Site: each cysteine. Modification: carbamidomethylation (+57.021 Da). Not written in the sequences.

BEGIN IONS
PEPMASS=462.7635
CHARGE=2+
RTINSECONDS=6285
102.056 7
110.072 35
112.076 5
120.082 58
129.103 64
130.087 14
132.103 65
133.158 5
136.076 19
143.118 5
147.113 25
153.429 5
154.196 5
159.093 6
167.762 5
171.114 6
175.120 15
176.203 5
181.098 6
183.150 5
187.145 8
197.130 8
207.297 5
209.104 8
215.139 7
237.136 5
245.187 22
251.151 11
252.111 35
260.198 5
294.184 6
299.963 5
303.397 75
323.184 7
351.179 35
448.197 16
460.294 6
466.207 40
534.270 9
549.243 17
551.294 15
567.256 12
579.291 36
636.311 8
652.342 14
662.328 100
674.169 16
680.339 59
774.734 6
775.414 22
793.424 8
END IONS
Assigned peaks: y(1) at 132.103, y(2) at 245.187, b(3) at 252.111, b(4) at 351.179, b(5) at 466.207, b(6) at 579.291, b(7) at 680.339, b(8) at 793.424, b(5)-H2O at 448.197, b(7)-H2O at 662.328, b(8)-H2O at 775.414, a(4) at 323.184, a(6) at 551.294, a(7) at 652.342, internal IT-CO at 187.145, internal IT-H2O at 197.130, internal IT at 215.139, internal HV at 237.136, immonium H at 110.072
Candidate sequences:
1) GGHVDITIL 0.99
Modified residues: none
Precursor mass error: +5.2 ppm
Cleavages seen: 6 of 8
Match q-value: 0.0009
Termini: one end was not made by the enzyme
Stretches of unproven order: G1-H3

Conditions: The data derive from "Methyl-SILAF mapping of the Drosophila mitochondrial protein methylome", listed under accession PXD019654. Organism of origin: Drosophila melanogaster. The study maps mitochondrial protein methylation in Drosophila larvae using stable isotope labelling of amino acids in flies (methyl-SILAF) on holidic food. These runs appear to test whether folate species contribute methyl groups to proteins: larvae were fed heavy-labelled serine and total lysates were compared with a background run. For digestion, trypsin was used. Fragmented by HCD.